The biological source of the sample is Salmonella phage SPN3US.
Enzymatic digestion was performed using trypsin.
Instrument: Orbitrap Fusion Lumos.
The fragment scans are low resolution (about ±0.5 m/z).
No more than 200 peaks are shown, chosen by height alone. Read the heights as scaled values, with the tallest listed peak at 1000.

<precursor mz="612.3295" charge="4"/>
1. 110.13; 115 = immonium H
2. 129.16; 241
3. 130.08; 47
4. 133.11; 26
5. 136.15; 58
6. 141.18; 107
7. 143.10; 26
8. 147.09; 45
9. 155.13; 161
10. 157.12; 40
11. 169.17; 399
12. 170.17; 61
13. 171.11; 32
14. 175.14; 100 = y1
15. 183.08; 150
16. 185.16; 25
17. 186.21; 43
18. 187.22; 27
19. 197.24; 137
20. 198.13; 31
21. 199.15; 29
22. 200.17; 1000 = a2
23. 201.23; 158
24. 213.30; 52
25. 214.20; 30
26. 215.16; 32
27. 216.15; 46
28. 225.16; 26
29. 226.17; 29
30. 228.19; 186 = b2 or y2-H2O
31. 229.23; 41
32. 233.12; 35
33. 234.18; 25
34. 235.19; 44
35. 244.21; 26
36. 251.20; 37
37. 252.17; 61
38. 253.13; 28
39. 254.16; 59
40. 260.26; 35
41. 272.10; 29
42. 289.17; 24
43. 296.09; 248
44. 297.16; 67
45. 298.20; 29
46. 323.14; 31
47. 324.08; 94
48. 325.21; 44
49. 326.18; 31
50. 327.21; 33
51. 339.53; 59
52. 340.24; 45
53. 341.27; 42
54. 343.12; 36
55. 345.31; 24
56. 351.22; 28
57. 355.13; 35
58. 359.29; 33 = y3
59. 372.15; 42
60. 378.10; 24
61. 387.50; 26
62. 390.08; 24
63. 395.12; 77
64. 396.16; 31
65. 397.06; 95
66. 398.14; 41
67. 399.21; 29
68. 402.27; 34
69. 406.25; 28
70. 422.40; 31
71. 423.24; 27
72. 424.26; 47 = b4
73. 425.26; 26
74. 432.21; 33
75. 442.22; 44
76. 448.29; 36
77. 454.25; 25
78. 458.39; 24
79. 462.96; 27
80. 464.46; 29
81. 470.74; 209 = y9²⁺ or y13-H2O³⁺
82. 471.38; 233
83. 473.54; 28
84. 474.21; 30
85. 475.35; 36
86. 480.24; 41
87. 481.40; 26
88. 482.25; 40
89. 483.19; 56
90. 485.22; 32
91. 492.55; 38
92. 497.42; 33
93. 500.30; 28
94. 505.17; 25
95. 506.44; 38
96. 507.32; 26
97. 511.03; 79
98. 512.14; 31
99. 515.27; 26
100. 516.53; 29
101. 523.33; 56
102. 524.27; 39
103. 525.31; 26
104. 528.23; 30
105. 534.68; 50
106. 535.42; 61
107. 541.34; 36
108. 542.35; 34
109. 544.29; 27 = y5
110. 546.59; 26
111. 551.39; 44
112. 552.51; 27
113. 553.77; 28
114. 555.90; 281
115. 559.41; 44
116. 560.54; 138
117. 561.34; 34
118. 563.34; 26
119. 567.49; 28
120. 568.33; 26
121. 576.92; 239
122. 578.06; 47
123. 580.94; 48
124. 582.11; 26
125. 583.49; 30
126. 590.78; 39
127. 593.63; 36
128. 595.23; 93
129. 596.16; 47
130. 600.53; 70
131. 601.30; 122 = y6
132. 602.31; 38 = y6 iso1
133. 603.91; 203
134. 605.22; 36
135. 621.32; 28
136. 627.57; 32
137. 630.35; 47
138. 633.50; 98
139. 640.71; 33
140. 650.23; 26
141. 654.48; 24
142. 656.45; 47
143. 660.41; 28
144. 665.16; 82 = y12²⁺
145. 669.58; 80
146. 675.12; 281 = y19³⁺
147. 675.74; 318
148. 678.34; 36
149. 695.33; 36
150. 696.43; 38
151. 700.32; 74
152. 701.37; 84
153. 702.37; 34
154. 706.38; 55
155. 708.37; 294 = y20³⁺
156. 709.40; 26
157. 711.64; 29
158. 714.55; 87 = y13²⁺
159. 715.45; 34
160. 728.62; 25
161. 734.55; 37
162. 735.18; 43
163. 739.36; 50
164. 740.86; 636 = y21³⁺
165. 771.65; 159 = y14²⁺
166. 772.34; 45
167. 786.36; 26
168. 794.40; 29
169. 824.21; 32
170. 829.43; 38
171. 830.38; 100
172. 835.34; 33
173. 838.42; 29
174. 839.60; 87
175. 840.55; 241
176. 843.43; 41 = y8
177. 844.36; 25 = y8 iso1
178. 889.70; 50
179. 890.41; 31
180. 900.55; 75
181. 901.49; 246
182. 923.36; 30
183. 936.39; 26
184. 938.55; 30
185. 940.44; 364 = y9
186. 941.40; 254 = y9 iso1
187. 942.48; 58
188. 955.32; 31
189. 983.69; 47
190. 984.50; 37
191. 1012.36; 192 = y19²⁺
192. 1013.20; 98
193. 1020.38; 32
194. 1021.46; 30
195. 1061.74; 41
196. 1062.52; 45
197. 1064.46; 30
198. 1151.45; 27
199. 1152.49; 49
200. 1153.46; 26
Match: NIPVGSTVHNVEMKPGK(cam)GGQLAR
Certainty: 70%
Alternatives: none of these (30%)
Neutral mass: 2445.289 Da